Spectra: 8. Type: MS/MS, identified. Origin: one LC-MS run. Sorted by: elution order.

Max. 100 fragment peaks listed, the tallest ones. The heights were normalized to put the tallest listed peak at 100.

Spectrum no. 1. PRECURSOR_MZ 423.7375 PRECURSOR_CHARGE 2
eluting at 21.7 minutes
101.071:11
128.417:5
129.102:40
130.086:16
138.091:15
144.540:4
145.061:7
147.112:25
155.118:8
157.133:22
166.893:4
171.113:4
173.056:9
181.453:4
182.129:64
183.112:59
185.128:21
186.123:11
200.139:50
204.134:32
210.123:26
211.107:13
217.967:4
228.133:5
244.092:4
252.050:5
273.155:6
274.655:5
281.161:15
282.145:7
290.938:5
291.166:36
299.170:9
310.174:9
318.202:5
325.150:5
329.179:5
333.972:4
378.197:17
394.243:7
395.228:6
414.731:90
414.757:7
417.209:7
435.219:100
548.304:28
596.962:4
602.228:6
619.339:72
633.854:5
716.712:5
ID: QVALGSSGK
Posterior probability: 0.99
Runners-up: none in contention
Elemental formula: C35H63N11O13 | Matched intensity: 75% | Bonds covered: 7 of 8 | Species: Brugia malayi
What each peak is:
a1	101.07
y1-18	129.10
y1-17	130.09
internal GS	145.06
y1	147.11
internal AL-28	157.13
internal VA	171.11
internal AL	185.13
y2-18	186.12
a2	200.14
y2	204.13
b2-18	210.12
b2-17	211.11
b2	228.13
y3-18	273.16
y6^2	274.66
b3-18	281.16
b3-17	282.15
y3	291.17
b3	299.17
y7^2	310.17
internal ALGS	329.18
y4	378.20
b4-18	394.24
b4-17	395.23
prec-18^2	414.73
y5-18	417.21
y5	435.22
y6	548.30
y7	619.34

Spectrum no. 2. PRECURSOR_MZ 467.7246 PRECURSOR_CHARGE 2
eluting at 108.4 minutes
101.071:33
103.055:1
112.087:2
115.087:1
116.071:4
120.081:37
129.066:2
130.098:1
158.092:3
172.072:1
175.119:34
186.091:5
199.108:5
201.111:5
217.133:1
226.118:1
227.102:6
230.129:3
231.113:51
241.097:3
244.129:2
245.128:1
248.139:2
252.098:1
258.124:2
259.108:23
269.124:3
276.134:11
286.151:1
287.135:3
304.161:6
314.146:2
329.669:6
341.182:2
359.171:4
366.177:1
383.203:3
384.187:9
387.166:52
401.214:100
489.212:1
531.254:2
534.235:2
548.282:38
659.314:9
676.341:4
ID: [-17.0265]-QFQFPER
Posterior probability: 0.99
Runners-up: none in contention
Elemental formula: C44H59N11O12 | Matched intensity: 92% | Bonds covered: 5 of 6
What each peak is:
imm(Q)	101.07
imm(R-17)	112.09
imm(F)	120.08
y1-17	158.09
y1	175.12
internal PE-28	199.11
internal FP-28	217.13
internal PE	227.10
a2	231.11
b2-18	241.10
internal FP	245.13
internal FQ-28	248.14
b2	259.11
internal FQ	276.13
y2-18	286.15
y2-17	287.14
y2	304.16
y5-18^2	329.67
a3	359.17
y3-18	383.20
y3-17	384.19
b3	387.17
y3	401.21
y4-17	531.25
b4	534.24
y4	548.28
y5-17	659.31
y5	676.34

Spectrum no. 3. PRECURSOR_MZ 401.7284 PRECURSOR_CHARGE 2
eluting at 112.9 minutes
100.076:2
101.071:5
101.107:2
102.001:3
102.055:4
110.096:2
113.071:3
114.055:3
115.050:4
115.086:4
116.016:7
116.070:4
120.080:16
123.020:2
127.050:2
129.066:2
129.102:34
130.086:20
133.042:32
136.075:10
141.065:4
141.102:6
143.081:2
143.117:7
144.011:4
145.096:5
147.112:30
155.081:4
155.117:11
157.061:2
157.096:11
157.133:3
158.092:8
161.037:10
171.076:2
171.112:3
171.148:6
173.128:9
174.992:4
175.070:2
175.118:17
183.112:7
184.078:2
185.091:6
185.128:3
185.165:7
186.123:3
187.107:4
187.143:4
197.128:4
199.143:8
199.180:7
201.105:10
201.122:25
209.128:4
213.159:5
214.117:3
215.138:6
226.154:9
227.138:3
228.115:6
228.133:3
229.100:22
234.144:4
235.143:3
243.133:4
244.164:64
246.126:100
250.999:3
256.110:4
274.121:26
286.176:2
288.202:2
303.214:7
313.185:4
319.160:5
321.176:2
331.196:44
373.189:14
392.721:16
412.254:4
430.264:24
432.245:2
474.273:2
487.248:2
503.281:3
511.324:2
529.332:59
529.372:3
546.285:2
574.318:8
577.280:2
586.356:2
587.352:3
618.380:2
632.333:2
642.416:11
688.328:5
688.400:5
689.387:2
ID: C[+57.0215]LVVSPK
Posterior probability: 0.99
Runners-up: none in contention
Elemental formula: C35H63N9O10S | Matched intensity: 60% | Bonds covered: 6 of 6
What each peak is:
imm(K)	101.11
y1-18	129.10
y1-17	130.09
a1	133.04
y1	147.11
internal SP-28	157.10
internal VV-28	171.15
internal SP	185.09
internal LV-28	185.17
internal VS	187.11
internal VV	199.14
internal LV	213.16
y2-18	226.15
y2-17	227.14
y2	244.16
a2	246.13
b2-18	256.11
b2	274.12
internal VVS	286.18
y3-18	313.19
y3	331.20
b3	373.19
prec-18^2	392.72
y4-18	412.25
y4	430.26
y5-18	511.32
y5	529.33
y6	642.42

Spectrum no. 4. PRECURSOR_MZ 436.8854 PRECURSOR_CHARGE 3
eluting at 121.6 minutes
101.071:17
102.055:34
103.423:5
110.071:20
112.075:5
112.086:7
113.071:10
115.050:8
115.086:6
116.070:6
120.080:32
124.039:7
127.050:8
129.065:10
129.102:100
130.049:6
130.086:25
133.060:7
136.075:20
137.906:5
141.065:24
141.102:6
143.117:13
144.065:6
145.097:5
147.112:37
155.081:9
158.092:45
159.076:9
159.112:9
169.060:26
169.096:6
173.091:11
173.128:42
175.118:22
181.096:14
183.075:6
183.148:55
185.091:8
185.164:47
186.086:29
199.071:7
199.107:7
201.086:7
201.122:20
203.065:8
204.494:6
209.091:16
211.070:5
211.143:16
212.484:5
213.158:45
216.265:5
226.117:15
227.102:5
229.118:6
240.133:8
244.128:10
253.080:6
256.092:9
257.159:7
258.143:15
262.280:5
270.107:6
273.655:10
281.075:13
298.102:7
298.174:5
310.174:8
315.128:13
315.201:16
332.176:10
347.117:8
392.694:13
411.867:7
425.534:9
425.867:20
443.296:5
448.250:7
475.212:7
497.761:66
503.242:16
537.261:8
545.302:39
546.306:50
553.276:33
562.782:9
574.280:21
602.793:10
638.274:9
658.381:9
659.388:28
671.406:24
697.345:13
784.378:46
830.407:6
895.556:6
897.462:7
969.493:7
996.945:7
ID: NAEPISGSDKYK
Posterior probability: 0.99
Runners-up: none in contention
Elemental formula: C56H89N15O21 | Matched intensity: 36% | Bonds covered: 7 of 11 | Species: Brugia malayi
What each peak is:
imm(E)	102.06
y1-18	129.10
y1-17	130.09
imm(Y)	136.08
y1	147.11
a2	158.09
b2-17	169.06
b2	186.09
internal ISG-18	240.13
internal ISG	258.14
b3-17	298.10
internal PIS	298.17
y2	310.17
b3	315.13
y9^3	332.18
internal SGSD	347.12
y7^2	392.69
y9^2	497.76
y10-18^2	553.28
y6	697.35
y7	784.38
y8	897.46

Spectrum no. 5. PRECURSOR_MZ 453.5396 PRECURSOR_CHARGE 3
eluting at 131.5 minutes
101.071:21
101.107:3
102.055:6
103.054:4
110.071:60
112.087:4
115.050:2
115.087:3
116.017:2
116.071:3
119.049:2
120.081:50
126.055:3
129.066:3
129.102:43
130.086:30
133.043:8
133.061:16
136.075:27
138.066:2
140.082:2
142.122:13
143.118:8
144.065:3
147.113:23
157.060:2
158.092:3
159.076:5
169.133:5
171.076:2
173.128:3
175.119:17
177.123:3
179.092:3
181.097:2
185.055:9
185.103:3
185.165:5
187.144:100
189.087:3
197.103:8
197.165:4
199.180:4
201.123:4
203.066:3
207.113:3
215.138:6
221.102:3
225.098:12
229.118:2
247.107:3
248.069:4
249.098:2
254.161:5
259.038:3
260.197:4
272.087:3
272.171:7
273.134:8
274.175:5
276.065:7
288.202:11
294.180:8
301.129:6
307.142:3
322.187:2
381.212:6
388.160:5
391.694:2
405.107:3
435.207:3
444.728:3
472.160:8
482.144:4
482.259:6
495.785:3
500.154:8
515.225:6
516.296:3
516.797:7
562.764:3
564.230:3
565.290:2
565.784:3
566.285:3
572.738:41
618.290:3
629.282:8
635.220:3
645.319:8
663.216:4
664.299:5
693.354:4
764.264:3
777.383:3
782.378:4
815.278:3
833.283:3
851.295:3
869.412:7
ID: TIDC[+57.0215]SHYTSFK
Posterior probability: 0.99
Runners-up: none in contention
Elemental formula: C59H87N15O20S | Matched intensity: 64% | Bonds covered: 10 of 10 | Species: Brugia malayi
What each peak is:
imm(K)	101.11
imm(H)	110.07
imm(F)	120.08
y1-18	129.10
y1-17	130.09
imm(C(cam))	133.04
imm(Y)	136.08
y1	147.11
internal TS-18	171.08
a2	187.14
internal TS	189.09
internal SH-28	197.10
internal ID-28	201.12
b2	215.14
internal SH	225.10
internal ID	229.12
internal C[+57.0215]S	248.07
internal HY-28	273.13
internal DC[+57.0215]	276.07
y2	294.18
internal HY	301.13
y3	381.21
internal SHY	388.16
y6^2	391.69
y7^2	435.21
y4	482.26
internal DC[+57.0215]SH	500.15
y8^2	515.23
y9-17^2	564.23
y9^2	572.74
y10^2	629.28
y5	645.32
y6	782.38
y7	869.41

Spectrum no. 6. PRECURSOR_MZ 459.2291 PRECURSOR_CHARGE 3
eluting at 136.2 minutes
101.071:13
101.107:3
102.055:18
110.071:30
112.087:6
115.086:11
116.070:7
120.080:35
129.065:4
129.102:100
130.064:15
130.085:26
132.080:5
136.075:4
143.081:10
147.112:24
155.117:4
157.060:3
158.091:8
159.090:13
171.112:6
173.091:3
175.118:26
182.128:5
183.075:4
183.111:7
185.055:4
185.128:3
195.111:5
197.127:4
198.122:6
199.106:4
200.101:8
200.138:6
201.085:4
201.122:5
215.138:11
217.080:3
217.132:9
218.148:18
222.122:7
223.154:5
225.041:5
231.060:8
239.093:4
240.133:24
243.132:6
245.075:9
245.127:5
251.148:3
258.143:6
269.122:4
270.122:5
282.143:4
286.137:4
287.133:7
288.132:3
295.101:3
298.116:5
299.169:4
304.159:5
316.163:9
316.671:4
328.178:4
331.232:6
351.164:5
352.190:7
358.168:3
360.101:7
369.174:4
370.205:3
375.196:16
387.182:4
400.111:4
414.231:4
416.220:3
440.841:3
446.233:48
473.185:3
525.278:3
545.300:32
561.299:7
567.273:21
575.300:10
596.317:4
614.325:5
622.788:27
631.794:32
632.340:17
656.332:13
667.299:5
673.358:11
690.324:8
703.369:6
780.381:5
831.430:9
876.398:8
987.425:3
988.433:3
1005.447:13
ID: IEKEWDDELAK
Posterior probability: 0.99
Runners-up: none in contention
Elemental formula: C61H94N14O22 | Matched intensity: 38% | Bonds covered: 9 of 10 | Species: Brugia malayi
What each peak is:
imm(K)	101.11
imm(E)	102.06
y1-18	129.10
y1-17	130.09
y1	147.11
imm(W)	159.09
y2-18	200.14
y2-17	201.12
a2	215.14
y2	218.15
b2	243.13
y3	331.23
internal DDE	360.10
internal EKE-18	369.17
internal EKE	387.18
internal DDEL	473.19
y9^2	567.27
y5	575.30
y10-18^2	622.79
y10^2	631.79
y6	690.32
y7	876.40
y8	1005.45

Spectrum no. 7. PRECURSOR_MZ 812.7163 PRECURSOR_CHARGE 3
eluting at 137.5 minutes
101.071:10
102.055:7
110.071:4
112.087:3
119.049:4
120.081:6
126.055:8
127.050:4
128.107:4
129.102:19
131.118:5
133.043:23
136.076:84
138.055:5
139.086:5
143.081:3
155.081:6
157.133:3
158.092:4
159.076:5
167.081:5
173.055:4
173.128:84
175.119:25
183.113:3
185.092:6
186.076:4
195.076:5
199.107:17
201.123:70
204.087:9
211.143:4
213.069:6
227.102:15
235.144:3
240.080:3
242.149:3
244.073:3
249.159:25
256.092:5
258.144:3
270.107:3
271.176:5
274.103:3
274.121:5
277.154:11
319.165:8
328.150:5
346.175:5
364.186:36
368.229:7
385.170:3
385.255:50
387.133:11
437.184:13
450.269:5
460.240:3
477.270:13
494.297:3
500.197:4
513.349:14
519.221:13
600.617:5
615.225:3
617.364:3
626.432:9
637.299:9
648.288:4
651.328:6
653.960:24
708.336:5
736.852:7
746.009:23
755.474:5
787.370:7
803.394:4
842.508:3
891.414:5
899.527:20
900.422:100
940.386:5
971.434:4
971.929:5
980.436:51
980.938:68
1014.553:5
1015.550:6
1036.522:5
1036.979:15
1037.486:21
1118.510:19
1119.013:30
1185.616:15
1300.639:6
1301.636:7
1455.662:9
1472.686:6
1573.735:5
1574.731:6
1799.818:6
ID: TVYIC[+57.0215]PETGDDGNDGSELKPLR
Posterior probability: 0.99
Runners-up: none in contention
Elemental formula: C102H162N28O39S | Matched intensity: 82% | Bonds covered: 17 of 21
What each peak is:
imm(E)	102.06
imm(R-17)	112.09
imm(C(cam))	133.04
imm(Y)	136.08
y1-17	158.09
internal TG	159.08
internal GD	173.06
a2	173.13
y1	175.12
b2-18	183.11
internal PE-28	199.11
b2	201.12
internal PL	211.14
internal PE	227.10
internal YI-28	249.16
internal TGD-18	256.09
y2-17	271.18
internal TGD	274.10
internal IC[+57.0215]	274.12
internal YI	277.15
internal PET	328.15
b3-18	346.18
b3	364.19
y3-17	368.23
internal PETG	385.17
y3	385.26
internal C[+57.0215]PE	387.13
internal YIC[+57.0215]	437.18
y8^2	450.27
b4	477.27
internal PETGD	500.20
y4	513.35
internal PETGDD	615.23
y5	626.43
b5	637.30
y13^2	708.34
y14^2	736.85
y20^3	746.01
y6	755.47
y15^2	787.37
y7	842.51
y17-18^2	891.41
y8	899.53
y17^2	900.42
y18-18^2	971.43
y18-17^2	971.93
y18^2	980.44
y18^2 isotope	980.94
y9	1014.55
y9 isotope	1015.55
y19^2	1036.98
y19^2 isotope	1037.49
y20^2	1118.51
y20^2 isotope	1119.01
y11	1185.62
y12	1300.64
y12 isotope	1301.64
y14-17	1455.66
y14	1472.69
y15	1573.74
y15 isotope	1574.73
y17	1799.82

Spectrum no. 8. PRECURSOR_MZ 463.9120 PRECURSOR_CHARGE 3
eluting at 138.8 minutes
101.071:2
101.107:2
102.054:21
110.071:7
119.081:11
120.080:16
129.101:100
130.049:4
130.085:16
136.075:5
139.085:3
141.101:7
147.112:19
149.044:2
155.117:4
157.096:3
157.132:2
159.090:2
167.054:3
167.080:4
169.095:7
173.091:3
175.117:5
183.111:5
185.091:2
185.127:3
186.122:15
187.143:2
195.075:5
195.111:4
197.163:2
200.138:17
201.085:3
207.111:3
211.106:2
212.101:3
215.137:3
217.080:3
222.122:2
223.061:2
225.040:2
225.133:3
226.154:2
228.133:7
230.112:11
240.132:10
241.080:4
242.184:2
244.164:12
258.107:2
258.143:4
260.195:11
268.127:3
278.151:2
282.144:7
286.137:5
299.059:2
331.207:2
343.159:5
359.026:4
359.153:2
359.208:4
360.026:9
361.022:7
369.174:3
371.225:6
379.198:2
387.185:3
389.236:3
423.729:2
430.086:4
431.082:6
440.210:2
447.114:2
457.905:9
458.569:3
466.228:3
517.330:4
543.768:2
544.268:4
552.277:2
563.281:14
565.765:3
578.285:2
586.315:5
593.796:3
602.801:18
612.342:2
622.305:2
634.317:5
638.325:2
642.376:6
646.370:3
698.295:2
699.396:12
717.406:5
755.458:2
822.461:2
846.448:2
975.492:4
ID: GKTQEEAEKELK
Posterior probability: 0.99
Runners-up: none in contention
Elemental formula: C58H100N16O23 | Matched intensity: 49% | Bonds covered: 10 of 11 | Species: Brugia malayi
What each peak is:
imm(Q)	101.07
imm(K)	101.11
imm(E)	102.05
y1-18	129.10
y1-17	130.09
y1	147.11
b2-17	169.10
b2	186.12
y2-18	242.18
y2	260.20
internal TQE	359.15
y6^2	359.21
internal EKE-18	369.17
y3-18	371.23
internal EKE	387.19
y3	389.24
y7^2	423.73
prec-18^3	457.91
y4	517.33
y9-17^2	543.77
b5	544.27
y9^2	552.28
b10^2	565.77
y10-18^2	593.80
y10^2	602.80
b11^2	622.31
y5	646.37
y6-18	699.40
y6	717.41
y7	846.45
y8	975.49

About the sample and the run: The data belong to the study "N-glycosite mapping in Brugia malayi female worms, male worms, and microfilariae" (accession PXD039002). Material from Brugia malayi was analysed. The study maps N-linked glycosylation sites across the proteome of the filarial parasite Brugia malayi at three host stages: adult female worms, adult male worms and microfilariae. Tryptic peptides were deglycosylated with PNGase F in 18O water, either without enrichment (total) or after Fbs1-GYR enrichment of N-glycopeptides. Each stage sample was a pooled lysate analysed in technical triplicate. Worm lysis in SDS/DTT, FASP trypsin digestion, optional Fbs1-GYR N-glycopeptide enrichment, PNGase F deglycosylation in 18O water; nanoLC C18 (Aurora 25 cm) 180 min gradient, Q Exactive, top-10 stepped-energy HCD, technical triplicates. Sample conditions: material: whole worms; time: adult male; treatment: PNGase F deglycosylation in 18O water; extract: total tryptic peptides (no enrichment). The peptides come from proteins digested with trypsin. Measurements were performed with Q Exactive as the instrument.